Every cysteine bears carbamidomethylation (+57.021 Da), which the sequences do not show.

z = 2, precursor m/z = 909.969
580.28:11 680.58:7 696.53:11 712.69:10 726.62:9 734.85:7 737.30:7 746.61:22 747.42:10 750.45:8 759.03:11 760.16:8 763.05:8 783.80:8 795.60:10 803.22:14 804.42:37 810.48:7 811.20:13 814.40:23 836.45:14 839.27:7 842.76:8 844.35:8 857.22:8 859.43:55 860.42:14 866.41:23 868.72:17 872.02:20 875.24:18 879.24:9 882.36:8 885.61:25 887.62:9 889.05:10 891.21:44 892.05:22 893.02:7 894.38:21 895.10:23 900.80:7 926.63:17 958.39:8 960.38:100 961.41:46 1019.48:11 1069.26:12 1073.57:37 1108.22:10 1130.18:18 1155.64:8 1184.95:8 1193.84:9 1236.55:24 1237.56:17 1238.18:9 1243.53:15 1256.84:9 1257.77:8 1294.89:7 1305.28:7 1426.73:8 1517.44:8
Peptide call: LDQLIYIPLPDEM[Oxidation]SR (prob. 90%)
Elemental formula: C81H131N19O26S | Calculated monoisotopic mass: 1817.9233 Da | Cleavages seen: 4 of 14 | Source protein: Uncharacterized protein (KP509_02G031700, A0A8T2V4F6) | Location: 647-661
Marked peaks: [(750.45, "y6"), (859.43, "b7"), (860.42, "b7 M+1"), (900.80, "prec-H2O 2+"), (960.38, "y8"), (961.41, "y8 M+1"), (1073.57, "y9"), (1236.55, "y10"), (1237.56, "y10 M+1")]

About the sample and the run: Organism of origin: Ceratopteris richardii. Proteins were cut into peptides with trypsin. Source instrument: Orbitrap Fusion. Low-resolution MS/MS; allow 0.5 m/z on fragment masses.